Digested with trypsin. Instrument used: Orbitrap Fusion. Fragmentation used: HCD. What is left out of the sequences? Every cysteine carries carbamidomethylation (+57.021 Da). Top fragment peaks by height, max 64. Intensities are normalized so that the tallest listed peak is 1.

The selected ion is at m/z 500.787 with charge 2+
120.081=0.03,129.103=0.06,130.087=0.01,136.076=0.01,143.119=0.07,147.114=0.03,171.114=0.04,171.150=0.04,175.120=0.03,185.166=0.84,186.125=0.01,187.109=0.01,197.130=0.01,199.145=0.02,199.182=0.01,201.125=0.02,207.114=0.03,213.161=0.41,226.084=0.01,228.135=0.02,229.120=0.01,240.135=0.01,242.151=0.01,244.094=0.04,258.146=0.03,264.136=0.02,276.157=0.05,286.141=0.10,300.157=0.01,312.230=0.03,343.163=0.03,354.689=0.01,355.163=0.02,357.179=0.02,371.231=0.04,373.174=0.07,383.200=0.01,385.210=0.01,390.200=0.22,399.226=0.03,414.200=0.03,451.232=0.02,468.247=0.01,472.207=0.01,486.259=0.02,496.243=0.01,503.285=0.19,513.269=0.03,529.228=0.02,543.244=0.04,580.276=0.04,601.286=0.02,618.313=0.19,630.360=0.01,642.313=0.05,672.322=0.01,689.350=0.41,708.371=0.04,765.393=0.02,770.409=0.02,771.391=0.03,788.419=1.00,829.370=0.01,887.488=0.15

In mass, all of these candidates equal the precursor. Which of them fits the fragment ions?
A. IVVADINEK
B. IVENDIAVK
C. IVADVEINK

The peptide is IVVADINEK (A). The b and y ions that match come to 10 for A, 4 for B and 6 for C.

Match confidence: 0.99
Peak labels:
mz,ion
788.419,y7
185.166,a2
213.161,b2
689.350,y6
390.200,y3
618.313,y5
503.285,y4
887.488,y8
286.141,VAD internal
373.174,y3-NH3
143.119,VA-CO internal
129.103,y1-H2O
276.157,y2
244.094,NE internal
171.150,VV-CO internal
171.114,VA internal
343.163,DIN internal
771.391,y7-NH3
258.146,y2-H2O
147.114,y1
312.230,b3
414.200,ADIN internal
399.226,VADI internal
486.259,y4-NH3
357.179,INE internal
199.145,VV internal
770.409,y7-H2O
228.135,IN internal
201.125,DI-CO internal
601.286,y5-NH3
229.120,DI internal
672.322,y6-NH3
385.210,VVAD internal
226.084,NE-H2O internal
472.207,DINE internal
300.157,ADI internal
130.087,y1-NH3